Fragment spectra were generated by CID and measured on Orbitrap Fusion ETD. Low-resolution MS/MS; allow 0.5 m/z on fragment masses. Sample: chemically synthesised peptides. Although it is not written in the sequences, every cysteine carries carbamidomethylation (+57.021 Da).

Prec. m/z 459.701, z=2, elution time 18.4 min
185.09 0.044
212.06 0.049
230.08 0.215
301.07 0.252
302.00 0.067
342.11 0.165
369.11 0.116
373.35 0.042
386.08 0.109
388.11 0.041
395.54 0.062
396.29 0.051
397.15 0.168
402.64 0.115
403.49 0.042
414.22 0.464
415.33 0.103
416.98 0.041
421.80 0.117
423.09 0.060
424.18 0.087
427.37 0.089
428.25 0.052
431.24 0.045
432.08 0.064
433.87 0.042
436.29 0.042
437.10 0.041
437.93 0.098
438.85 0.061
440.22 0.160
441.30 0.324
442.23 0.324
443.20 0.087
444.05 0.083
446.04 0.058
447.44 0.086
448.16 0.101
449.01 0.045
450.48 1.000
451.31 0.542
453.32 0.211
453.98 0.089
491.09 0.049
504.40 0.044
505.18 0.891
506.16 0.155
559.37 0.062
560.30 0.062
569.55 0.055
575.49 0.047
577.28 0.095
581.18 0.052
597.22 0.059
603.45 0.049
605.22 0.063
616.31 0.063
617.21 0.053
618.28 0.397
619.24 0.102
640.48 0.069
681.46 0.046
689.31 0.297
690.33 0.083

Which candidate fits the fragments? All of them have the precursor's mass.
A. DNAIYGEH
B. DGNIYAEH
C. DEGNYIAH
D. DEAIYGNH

A = DNAIYGEH.

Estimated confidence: almost certain, 99%
Interpreted peaks: 212.06: b2-H2O, 230.08: b2, 301.07: b3, 342.11: y3, 397.15: b4-NH3, 414.22: b4, 415.33: b4 isotope, 450.48: parent-H2O 2+, 505.18: y4, 506.16: y4 isotope, 560.30: b5-NH3, 577.28: b5, 616.31: b6-H2O, 618.28: y5, 619.24: y5 isotope, 689.31: y6, 690.33: y6 isotope